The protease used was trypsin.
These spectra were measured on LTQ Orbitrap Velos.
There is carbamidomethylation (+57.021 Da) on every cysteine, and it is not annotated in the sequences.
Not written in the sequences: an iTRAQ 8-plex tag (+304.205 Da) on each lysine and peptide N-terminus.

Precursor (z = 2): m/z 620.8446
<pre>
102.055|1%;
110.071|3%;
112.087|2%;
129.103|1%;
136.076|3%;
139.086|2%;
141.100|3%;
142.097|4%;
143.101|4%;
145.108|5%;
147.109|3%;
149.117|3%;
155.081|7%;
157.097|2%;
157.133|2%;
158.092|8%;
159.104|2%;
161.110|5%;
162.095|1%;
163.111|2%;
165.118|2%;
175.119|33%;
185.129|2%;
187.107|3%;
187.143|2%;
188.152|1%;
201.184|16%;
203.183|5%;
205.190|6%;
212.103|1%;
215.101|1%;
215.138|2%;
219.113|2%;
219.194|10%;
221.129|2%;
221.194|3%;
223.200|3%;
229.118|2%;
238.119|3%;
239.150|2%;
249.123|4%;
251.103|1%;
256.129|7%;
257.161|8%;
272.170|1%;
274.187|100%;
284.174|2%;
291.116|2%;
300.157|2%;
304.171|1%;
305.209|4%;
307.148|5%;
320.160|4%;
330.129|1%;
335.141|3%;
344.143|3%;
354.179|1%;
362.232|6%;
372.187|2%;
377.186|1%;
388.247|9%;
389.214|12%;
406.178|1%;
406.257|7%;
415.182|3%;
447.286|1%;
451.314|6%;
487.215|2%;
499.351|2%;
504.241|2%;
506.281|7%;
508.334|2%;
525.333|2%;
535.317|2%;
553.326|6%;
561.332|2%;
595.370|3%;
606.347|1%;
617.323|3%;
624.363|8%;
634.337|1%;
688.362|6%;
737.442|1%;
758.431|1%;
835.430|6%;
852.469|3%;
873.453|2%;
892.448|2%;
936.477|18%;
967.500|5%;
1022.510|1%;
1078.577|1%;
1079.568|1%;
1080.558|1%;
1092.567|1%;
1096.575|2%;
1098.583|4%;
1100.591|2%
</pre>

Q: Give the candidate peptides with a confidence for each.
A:
- TFALDDVR: 99%

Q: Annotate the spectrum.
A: 274.187: y2 | 175.119: y1 | 389.214: y3 | 624.363: b3 | 158.092: y1-NH3 | 257.161: y2-NH3 | 406.257: b1 | 553.326: b2 | 835.430: y7 | 688.362: y6 | 967.500: b6 | 305.209: whole tag | 187.107: internal DV-CO | 852.469: b5 | 344.143: internal LDD | 415.182: internal ALDD | 617.323: y5 | 525.333: a2 | 535.317: b2-H2O | 504.241: y4 | 185.129: internal AL | 229.118: internal LD | 157.133: internal AL-CO | 487.215: y4-NH3 | 219.113: internal FA | 112.087: Imm-R-NH3 | 372.187: y3-NH3 | 300.157: y5-H2O++ | 215.101: internal DV | 737.442: b4 | 330.129: internal DDV | 606.347: b3-H2O